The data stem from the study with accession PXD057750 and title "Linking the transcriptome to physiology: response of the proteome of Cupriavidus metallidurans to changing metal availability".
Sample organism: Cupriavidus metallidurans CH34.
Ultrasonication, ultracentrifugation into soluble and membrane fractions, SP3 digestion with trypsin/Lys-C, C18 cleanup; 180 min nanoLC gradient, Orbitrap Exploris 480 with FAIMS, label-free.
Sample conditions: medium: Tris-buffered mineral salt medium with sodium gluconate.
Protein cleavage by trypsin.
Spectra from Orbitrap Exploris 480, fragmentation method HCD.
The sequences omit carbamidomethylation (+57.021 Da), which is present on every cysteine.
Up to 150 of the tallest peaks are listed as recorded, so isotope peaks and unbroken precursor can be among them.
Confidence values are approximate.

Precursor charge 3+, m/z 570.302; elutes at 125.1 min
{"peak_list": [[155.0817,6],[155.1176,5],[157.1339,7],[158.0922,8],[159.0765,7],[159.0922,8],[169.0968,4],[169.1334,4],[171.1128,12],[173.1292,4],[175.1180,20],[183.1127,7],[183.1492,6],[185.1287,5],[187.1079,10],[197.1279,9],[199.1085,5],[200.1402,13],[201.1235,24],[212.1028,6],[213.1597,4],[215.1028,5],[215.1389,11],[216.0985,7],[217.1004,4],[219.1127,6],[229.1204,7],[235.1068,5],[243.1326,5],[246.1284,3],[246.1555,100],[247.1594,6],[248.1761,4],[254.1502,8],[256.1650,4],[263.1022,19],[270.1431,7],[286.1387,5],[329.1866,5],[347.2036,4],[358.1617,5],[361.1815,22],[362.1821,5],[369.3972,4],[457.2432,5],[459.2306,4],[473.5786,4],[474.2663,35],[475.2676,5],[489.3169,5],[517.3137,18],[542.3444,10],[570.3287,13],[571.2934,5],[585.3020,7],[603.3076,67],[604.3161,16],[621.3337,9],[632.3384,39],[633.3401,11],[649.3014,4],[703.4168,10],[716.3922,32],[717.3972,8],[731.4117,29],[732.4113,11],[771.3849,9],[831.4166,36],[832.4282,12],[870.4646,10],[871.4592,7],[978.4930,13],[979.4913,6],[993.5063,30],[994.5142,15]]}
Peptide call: KFAGIDVFDIELDAR
Confidence: firm
Theoretical neutral mass: 1707.8832 Da; Share of listed intensity explained: 72%; Organism: Cupriavidus metallidurans; Precursor neutral mass: 1707.884 Da; Stretches of unproven order: K1-A3, G4-I5
Peak annotations:
mz,ion
158.0922,y1-NH3
171.1128,int. GI
175.1180,y1
187.1079,int. DV-CO
215.1028,int. DV
215.1389,int. IE-CO
219.1127,int. FA
229.1204,y4-NH3++
235.1068,int. FD-CO
243.1326,int. IE
246.1555,y2
247.1594,y2 13C
248.1761,a2
263.1022,int. FD
286.1387,int. GID
347.2036,b3
358.1617,int. DIE
361.1815,y3
362.1821,y3 13C
457.2432,y4-NH3
474.2663,y4
475.2676,y4 13C
489.3169,a5
517.3137,b5
585.3020,y5-H2O
603.3076,y5
604.3161,y5 13C
632.3384,b6
633.3401,b6 13C
703.4168,a7
716.3922,y6
717.3972,y6 13C
731.4117,b7
732.4113,b7 13C
831.4166,y7
978.4930,y8
979.4913,y8 13C
993.5063,b9
994.5142,b9 13C